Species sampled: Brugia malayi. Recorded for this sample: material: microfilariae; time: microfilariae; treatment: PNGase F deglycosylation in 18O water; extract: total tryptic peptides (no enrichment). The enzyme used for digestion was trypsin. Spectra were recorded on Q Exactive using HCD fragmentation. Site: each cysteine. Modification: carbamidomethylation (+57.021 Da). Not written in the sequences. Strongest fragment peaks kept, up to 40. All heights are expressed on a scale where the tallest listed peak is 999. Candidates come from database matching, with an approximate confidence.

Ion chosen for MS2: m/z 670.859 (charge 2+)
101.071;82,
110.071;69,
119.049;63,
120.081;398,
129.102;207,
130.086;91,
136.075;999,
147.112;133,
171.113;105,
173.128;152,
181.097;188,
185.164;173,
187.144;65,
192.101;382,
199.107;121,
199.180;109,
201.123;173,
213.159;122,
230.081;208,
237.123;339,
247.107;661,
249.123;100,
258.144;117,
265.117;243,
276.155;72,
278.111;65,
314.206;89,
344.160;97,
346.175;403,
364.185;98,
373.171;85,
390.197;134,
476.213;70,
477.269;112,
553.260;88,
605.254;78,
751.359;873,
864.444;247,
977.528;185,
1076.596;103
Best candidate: YTVLLPTYNEK
ID confidence: near certain
PTMs: none | Formula: C63H97N13O19 | Monoisotopic mass: 1339.7024 Da | Backbone bonds with an ion: 8 of 10 | Precursor neutral mass: 1339.703 Da
Fragment ions: 129.102 = y1-H2O, 130.086 = y1-NH3, 136.075 = Imm-Y, 147.112 = y1, 171.113 = internal PT-CO, 173.128 = internal TV-CO, 181.097 = internal PT-H2O, 185.164 = internal VL-CO, 199.107 = internal PT, 201.123 = internal TV, 213.159 = internal VL, 237.123 = a2, 247.107 = b2-H2O, 258.144 = y2-H2O, 265.117 = b2, 276.155 = y2, 278.111 = internal YN, 314.206 = internal TVL, 346.175 = b3-H2O, 364.185 = b3, 373.171 = y3-NH3, 390.197 = y3, 476.213 = internal PTYN, 477.269 = b4, 553.260 = y4, 605.254 = internal PTYNE, 751.359 = y6, 864.444 = y7, 977.528 = y8, 1076.596 = y9